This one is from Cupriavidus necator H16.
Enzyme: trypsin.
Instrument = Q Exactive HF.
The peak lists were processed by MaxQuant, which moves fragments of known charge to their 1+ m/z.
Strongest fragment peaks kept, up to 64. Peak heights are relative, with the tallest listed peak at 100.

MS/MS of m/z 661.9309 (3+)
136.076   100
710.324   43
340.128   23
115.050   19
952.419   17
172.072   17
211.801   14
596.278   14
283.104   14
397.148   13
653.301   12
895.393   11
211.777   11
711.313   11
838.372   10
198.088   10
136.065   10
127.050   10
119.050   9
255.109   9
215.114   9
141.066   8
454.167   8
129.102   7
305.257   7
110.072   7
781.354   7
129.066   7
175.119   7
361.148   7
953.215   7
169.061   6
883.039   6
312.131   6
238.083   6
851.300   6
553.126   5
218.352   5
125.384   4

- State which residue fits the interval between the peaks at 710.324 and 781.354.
  Measured gap 71.030 versus residue mass 71.037: a match to alanine (A).

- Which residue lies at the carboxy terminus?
  R (arginine).

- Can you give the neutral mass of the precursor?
  Using (m/z − 1.00728) × 3, the mass is 1982.771 Da.

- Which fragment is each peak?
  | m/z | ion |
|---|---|
| 175.119 | y1 |
| 596.278 | y6 |
| 653.301 | y7 |
| 710.324 | y8 |
| 781.354 | y9 |
| 838.372 | y10 |
| 895.393 | y11 |
| 952.419 | y12 |
| 169.061 | b2 |
| 283.104 | b4 |
| 340.128 | b5 |
| 397.148 | b6 |
| 454.167 | b7 |
| 851.300 | b12-H2O |
| 141.066 | a2 |
| 198.088 | a3 |
| 255.109 | a4 |
| 312.131 | a5 |
| 115.050 | internal GG |
| 129.066 | internal GA |
| 172.072 | internal GGG |
| 136.076 | Y immonium |

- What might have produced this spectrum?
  {"[Gln->pyro-Glu]-QGGGGGGGDEGGYGGGAGGGGGYSR": 0.99}

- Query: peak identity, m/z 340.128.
  m/z 340.128 is b5: the first 5 residues (QGGGG), charge 1+.

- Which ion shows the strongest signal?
  Peak at m/z 136.076, assigned Y immonium: the immonium ion of tyrosine.

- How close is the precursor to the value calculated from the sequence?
  Computed m/z 661.9319, giving -1.5 ppm error.

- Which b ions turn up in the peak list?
  b2, b4, b5, b6 and b7.